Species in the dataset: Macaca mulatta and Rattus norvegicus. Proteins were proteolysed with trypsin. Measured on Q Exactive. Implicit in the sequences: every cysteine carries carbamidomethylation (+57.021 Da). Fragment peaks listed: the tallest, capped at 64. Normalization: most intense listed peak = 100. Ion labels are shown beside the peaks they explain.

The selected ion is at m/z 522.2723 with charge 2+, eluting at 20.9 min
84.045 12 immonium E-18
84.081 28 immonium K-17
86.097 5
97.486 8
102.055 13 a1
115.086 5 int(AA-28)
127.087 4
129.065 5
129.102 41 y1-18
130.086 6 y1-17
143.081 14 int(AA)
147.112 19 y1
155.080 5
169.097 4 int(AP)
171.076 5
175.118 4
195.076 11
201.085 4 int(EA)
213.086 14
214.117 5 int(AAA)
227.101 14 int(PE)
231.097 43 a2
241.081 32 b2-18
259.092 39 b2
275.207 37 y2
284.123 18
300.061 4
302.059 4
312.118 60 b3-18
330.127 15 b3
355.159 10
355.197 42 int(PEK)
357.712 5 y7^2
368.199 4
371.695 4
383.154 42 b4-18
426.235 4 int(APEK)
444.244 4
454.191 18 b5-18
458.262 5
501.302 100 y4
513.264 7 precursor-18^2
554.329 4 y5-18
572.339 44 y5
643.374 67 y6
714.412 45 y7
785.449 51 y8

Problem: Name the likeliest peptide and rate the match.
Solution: EEAAAAPEKK
Conf.: 99%

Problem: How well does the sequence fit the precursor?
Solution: Theoretical m/z = 522.2720, thus error = +0.5 ppm.

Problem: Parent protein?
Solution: Neurofilament heavy polypeptide (NEFH, A0A5F7ZGF5, Macaca mulatta), residues 943 to 952; it is shared, with other genes numbering 1.